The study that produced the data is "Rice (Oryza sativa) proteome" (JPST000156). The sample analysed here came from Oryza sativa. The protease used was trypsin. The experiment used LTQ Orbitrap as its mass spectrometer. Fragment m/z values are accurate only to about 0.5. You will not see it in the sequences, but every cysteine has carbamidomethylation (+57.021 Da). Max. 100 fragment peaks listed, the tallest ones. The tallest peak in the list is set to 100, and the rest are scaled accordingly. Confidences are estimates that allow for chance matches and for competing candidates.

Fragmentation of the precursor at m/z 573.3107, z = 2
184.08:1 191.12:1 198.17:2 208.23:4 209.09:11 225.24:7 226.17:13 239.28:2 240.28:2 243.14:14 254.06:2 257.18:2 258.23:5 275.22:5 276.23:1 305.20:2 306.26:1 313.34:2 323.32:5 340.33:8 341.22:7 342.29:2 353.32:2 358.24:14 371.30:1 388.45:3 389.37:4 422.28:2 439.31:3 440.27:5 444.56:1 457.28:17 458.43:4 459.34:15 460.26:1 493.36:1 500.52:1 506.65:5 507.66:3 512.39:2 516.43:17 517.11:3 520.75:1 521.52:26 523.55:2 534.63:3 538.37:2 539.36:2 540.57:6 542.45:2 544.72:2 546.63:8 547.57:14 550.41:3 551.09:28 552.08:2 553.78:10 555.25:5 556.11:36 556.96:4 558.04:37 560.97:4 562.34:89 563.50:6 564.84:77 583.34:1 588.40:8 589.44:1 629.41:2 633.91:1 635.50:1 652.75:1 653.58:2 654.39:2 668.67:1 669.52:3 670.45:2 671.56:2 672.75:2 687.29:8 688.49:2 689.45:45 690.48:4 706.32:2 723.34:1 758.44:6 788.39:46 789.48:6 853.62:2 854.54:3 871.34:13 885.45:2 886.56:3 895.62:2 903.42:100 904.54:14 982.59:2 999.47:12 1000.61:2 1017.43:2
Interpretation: NKDVTEAIQK
Conf.: 99%
Other contenders: n/a
PTMs: none; Theoretical neutral mass: 1144.6088 Da; Error: -1.7 ppm; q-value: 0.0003; Precursor neutral mass: 1144.607 Da
What each peak is: y2 275.22 | y4 459.34 | y5 588.40 | y6 689.45 | y7 788.39 | y8 903.42 | y9^2+ 516.43 | b2 243.14 | b3 358.24 | b4 457.28 | b5 558.04 | b6 687.29 | b7 758.44 | b8 871.34 | b9 999.47 | y2-H2O 257.18 | y8-H2O 885.45 | b2-H2O 225.24 | b2-NH3 226.17 | b4-H2O 439.31 | b4-NH3 440.27 | b8-NH3 854.54 | b9-NH3 982.59 | b4 isotope 458.43 | y4 isotope 460.26 | y5 isotope 589.44 | y6 isotope 690.48 | y7 isotope 789.48 | y8 isotope 904.54 | b9 isotope 1000.61